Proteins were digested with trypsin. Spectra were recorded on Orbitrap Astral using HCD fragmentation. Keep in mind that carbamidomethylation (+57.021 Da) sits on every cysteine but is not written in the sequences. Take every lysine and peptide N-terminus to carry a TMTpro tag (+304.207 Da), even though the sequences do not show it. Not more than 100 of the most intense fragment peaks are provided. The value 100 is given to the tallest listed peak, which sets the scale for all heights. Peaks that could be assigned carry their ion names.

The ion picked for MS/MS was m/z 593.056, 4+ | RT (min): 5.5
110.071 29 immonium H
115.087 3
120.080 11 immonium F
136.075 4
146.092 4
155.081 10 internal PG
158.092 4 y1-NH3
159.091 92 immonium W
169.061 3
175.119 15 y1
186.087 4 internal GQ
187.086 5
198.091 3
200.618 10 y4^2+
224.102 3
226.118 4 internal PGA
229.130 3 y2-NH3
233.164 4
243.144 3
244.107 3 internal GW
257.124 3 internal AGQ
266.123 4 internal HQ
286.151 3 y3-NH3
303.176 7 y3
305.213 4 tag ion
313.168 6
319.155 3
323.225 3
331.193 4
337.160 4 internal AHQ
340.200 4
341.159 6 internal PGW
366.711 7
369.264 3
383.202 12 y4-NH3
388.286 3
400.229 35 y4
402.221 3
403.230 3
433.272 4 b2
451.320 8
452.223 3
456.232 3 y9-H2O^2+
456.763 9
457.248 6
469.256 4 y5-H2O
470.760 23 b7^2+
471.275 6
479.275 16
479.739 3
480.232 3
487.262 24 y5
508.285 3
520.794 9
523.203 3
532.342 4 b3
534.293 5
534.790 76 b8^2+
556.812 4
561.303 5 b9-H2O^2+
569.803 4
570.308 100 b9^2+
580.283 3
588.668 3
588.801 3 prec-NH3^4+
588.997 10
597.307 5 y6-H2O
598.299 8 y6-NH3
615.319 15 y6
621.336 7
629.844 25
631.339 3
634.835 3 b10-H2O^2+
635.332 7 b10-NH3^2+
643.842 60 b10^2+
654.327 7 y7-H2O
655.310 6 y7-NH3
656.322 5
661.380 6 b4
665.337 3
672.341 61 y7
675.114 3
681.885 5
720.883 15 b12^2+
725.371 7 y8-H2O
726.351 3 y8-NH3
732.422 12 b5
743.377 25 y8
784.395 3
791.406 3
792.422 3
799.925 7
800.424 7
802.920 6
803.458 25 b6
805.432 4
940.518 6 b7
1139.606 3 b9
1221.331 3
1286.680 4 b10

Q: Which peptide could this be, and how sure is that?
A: {"GAVEAAHQAFPGWAGQSPGAR": 0.99}

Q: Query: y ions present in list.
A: y1, y3, y4, y5, y6, y7 and y8.

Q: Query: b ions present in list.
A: b2, b3, b4, b5, b6, b7, b8, b9, b10 and b12.

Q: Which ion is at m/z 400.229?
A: The peak at m/z 400.229 belongs to y4, i.e. the last 4 residues (PGAR), charge 1+.